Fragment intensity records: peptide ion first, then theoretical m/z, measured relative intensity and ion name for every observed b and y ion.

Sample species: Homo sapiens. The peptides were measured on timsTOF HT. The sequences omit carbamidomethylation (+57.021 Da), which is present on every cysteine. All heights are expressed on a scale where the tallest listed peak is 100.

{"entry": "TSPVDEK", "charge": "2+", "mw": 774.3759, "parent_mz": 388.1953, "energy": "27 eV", "m_z": [276.1554, 286.1397, 385.2082, 391.1823, 490.2508, 500.2351, 587.3035, 674.3356], "intensity": [54, 25, 25, 32, 48, 9, 100, 19], "assignment": ["y2", "b3", "b4", "y3", "y4", "b5", "y5", "y6"]}

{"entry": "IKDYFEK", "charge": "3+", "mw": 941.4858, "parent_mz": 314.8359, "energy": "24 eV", "m_z": [276.1554, 357.2133, 423.2238, 586.2872, 701.3141], "intensity": [65, 49, 79, 100, 79], "assignment": ["y2", "b3", "y3", "y4", "y5"]}

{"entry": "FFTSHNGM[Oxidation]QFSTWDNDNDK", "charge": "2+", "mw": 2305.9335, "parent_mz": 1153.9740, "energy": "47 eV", "m_z": [376.1827, 620.2827, 734.3256, 906.3588, 938.3825, 1007.4065, 1094.4385], "intensity": [100, 83, 51, 49, 48, 69, 43], "assignment": ["y3", "b5", "b6", "y7", "b8", "y8", "y9"]}

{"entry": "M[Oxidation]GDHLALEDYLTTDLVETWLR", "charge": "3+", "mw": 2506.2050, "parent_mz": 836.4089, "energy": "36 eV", "m_z": [499.7160, 704.3726, 803.4410, 916.5251, 998.4247, 1274.5721], "intensity": [100, 49, 43, 47, 90, 56], "assignment": ["b9^2", "y5", "y6", "y7", "b9", "b11"]}

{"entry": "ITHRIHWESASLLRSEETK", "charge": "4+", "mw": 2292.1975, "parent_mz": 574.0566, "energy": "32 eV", "m_z": [508.2990, 537.2856, 567.3117, 610.8277, 621.3831, 675.3490, 749.3788, 758.4420, 862.4629, 959.0081, 1062.5790, 1231.6331], "intensity": [100, 36, 81, 68, 53, 60, 60, 84, 22, 44, 22, 30], "assignment": ["b4", "b8^2", "y10^2", "y11^2", "b5", "y12^2", "y6", "b6", "y7", "b16^2", "y9", "b10"]}

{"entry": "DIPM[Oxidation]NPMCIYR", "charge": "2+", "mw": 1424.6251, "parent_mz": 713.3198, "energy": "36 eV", "m_z": [326.1711, 338.1823, 611.2970, 742.3375, 839.3903, 953.4332, 1100.4686, 1197.5214], "intensity": [65, 52, 89, 60, 100, 93, 55, 80], "assignment": ["b3", "y2", "y4", "y5", "y6", "y7", "y8", "y9"]}

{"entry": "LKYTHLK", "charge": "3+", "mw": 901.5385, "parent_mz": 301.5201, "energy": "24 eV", "m_z": [242.1863, 397.2558, 498.3035, 643.3562, 661.3668], "intensity": [83, 88, 100, 69, 28], "assignment": ["b2", "y3", "y4", "b5", "y5"]}

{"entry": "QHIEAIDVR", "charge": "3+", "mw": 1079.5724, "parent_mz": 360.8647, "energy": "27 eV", "m_z": [266.1248, 274.1874, 379.2088, 389.2143, 502.2984, 508.2514, 579.2885], "intensity": [41, 100, 24, 70, 53, 44, 33], "assignment": ["b2", "y2", "b3", "y3", "y4", "b4", "b5"]}

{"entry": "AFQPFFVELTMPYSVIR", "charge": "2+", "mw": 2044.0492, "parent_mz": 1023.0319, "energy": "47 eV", "m_z": [219.1128, 288.2030, 347.1714, 387.2714, 444.2242, 474.3035, 591.2925, 637.3668, 734.4196, 738.3610, 837.4294, 865.4600, 966.4720, 966.5077, 1079.5560, 1079.5918, 1180.6038, 1208.6344, 1307.7028, 1311.6442, 1454.7712, 1601.8396, 1698.8923], "intensity": [16, 12, 44, 3, 13, 8, 23, 11, 100, 41, 19, 59, 18, 22, 25, 37, 9, 84, 16, 6, 17, 5, 4], "assignment": ["b2", "y2", "b3", "y3", "b4", "y4", "b5", "y5", "y6", "b6", "b7", "y7", "b8", "y8", "b9", "y9", "b10", "y10", "y11", "b11", "y12", "y13", "y14"]}

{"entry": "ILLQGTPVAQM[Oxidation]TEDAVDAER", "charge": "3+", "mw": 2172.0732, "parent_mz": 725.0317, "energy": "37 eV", "m_z": [227.1754, 295.1506, 304.1616, 340.2595, 375.1987, 468.3181, 490.2256, 503.2278, 525.3395, 576.7455, 589.2940, 626.3872, 640.7748, 660.3311, 676.2933, 723.4399, 725.8276, 774.3539, 775.3581, 822.5084, 824.8778, 853.3885, 893.5455, 904.4007, 917.4178, 973.9598, 1005.4484, 1021.6041, 1030.5018, 1152.4838, 1168.6394, 1280.5424, 1351.5795, 1450.6478], "intensity": [35, 24, 15, 60, 47, 19, 78, 17, 15, 39, 62, 55, 32, 44, 43, 25, 30, 17, 100, 21, 19, 46, 36, 35, 27, 18, 98, 25, 19, 34, 20, 18, 15, 13], "assignment": ["b2", "y5^2", "y2", "b3", "y3", "b4", "y4", "y9^2", "b5", "y10^2", "y5", "b6", "y11^2", "y6", "y12^2", "b7", "y13^2", "y14^2", "y7", "b8", "y15^2", "y16^2", "b9", "y8", "y17^2", "y18^2", "y9", "b10", "y19^2", "y10", "b11", "y11", "y12", "y13"]}

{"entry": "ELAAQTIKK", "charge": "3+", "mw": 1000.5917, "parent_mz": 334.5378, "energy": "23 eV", "m_z": [275.2078, 344.7213, 380.2398, 385.2082, 388.2918, 489.3395, 617.3981, 688.4352, 759.4723], "intensity": [38, 100, 66, 73, 34, 73, 37, 54, 44], "assignment": ["y2", "y6^2", "y7^2", "b4", "y3", "y4", "y5", "y6", "y7"]}

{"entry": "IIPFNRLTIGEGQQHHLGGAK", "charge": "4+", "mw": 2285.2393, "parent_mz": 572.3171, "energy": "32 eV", "m_z": [332.1928, 445.2769, 516.7703, 582.3358, 666.3444, 719.3947, 720.4039, 784.4332, 847.4533, 982.0165, 1218.5974], "intensity": [63, 41, 91, 41, 100, 40, 49, 31, 57, 79, 43], "assignment": ["y4", "y5", "y10^2", "y6", "y13^2", "y7", "b13^2", "b14^2", "y8", "y18^2", "y12"]}

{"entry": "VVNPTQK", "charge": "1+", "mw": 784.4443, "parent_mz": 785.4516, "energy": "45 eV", "m_z": [313.1870, 376.2191, 473.2718, 511.2875, 587.3148, 686.3832], "intensity": [69, 40, 87, 21, 100, 36], "assignment": ["b3", "y3", "y4", "b5", "y5", "y6"]}